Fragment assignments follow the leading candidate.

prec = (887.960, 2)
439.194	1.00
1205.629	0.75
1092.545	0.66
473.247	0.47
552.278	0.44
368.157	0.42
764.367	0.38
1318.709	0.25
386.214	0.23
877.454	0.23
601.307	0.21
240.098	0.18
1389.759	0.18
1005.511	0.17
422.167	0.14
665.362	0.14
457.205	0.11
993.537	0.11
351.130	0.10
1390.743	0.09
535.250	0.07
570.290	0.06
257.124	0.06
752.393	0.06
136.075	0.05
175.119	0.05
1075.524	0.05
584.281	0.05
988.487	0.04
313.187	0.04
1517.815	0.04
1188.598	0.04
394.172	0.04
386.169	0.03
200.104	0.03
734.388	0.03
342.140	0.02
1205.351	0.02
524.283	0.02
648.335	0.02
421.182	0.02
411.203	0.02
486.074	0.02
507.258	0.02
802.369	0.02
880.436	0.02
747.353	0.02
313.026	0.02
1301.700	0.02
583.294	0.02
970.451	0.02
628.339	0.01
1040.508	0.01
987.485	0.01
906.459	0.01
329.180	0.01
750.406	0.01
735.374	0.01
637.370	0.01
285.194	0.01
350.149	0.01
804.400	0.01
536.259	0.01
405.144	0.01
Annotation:
136.075 imm(Y)
175.119 y1+
200.104 int QA
240.098 b2-H2O+
313.187 int QAI
329.180 int LSQ
368.157 b3-H2O+
386.169 b3+
386.214 y3+
439.194 b4-H2O+
457.205 b4+
473.247 y4+
552.278 b5-H2O+
570.290 b5+
583.294 y5-H2O+
584.281 y5-NH3+
601.307 y5+
665.362 b6-H2O+
750.406 y13-H2O++
752.393 b7-H2O+
764.367 y6+
877.454 y7+
988.487 y8-NH3+
993.537 b9-H2O+
1005.511 y8+
1075.524 y9-NH3+
1092.545 y9+
1188.598 y10-NH3+
1205.629 y10+
1301.700 y11-NH3+
1318.709 y11+
1389.759 y12+
1517.815 y13+
Sequence: [+42.0106]-TNQAILSQLYQSPNR 99%
Calculated mass: 1773.9010 Da | Bond coverage: 12 of 14 | Protein: ELAV-like protein 2 (ELAVL2, Q12926) | Location: 210-224 | Organism: Homo sapiens | Observed mass: 1773.905 Da

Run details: Sample from Homo sapiens. The protease here was trypsin. MS/MS fragmentation: HCD.